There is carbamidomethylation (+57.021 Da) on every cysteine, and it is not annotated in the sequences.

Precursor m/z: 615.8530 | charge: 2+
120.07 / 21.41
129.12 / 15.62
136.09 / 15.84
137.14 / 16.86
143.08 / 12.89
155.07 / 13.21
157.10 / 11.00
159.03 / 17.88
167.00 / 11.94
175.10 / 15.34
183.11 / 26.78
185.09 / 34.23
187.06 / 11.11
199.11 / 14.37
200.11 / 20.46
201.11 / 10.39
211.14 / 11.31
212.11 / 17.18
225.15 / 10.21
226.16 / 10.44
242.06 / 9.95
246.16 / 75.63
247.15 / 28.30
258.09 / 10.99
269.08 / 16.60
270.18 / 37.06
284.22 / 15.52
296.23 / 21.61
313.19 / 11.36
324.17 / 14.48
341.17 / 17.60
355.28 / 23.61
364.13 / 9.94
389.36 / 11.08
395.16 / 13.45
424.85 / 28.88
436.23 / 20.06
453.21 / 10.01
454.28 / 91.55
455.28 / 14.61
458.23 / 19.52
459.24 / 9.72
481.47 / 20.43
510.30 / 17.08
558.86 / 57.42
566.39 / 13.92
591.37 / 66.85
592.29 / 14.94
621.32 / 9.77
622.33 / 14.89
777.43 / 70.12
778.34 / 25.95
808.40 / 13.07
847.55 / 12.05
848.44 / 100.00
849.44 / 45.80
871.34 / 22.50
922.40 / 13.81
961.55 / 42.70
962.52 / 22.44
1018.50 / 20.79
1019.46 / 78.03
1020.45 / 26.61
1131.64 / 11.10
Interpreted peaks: 129.12 = a(2), 157.10 = b(2), 159.03 = imm. W, 185.09 = y(1), 270.18 = b(3), 296.23 = y(5)++, 355.28 = a(4), 389.36 = y(6)++ or b(7)++, 424.85 = y(7)++, 436.23 = y(4)-H2O or b(5)-H2O, 454.28 = y(4) or b(5), 481.47 = y(8)++, 566.39 = y(10)++, 591.37 = y(5), 592.29 = y(5) iso1, 622.33 = b(6)-H2O, 777.43 = y(6), 778.34 = y(6) iso1, 848.44 = y(7), 849.44 = y(7) iso1, 961.55 = y(8), 962.52 = y(8) iso1, 1131.64 = y(10)
Best match: VGIIAWHPTAR(+10)
Match confidence: 0.99
Calculated monoisotopic mass: 1229.6908 Da
Matched intensity: 49%
Bonds covered: 7 of 10
Protein's organism: Homo sapiens

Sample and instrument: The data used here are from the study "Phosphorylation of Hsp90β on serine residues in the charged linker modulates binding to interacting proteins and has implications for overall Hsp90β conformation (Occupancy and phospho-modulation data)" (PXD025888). The specimen is from Homo sapiens. Data were collected on Orbitrap Fusion. Fragment tolerance: 0.5 m/z.